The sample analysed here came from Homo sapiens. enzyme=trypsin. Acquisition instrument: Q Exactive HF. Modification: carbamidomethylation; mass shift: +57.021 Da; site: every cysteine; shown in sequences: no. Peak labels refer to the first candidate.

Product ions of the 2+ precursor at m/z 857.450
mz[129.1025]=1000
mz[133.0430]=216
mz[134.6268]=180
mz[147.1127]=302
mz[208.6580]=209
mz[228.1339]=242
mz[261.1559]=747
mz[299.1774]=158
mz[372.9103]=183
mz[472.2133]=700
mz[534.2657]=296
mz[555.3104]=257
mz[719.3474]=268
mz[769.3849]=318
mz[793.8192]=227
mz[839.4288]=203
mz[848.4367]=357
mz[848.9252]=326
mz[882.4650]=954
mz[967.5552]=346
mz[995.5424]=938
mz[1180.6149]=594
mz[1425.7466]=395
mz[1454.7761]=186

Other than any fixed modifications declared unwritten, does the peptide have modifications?
No, nothing to report.

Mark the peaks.
129.1025  y1-H2O
133.0430  Imm-C(cam)
147.1127  y1
228.1339  int IN
261.1559  y2
472.2133  b4
534.2657  y4
555.3104  b10(2+)
719.3474  y6
769.3849  b7
848.4367  parent-H2O(2+)
848.9252  parent-NH3(2+)
882.4650  b8
967.5552  a9
995.5424  b9
1180.6149  b11

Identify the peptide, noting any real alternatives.
- EARDPSLLINACLNK, 0.99

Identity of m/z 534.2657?
For m/z 534.2657, the assignment is y4: the last 4 residues (CLNK), charge 1+.

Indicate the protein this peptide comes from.
WD repeat-containing protein 13 (WDR13, Q9H1Z4), residues 366 to 380.

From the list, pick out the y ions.
y1, y2, y4 and y6.

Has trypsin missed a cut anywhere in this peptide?
Yes, 1: after R3.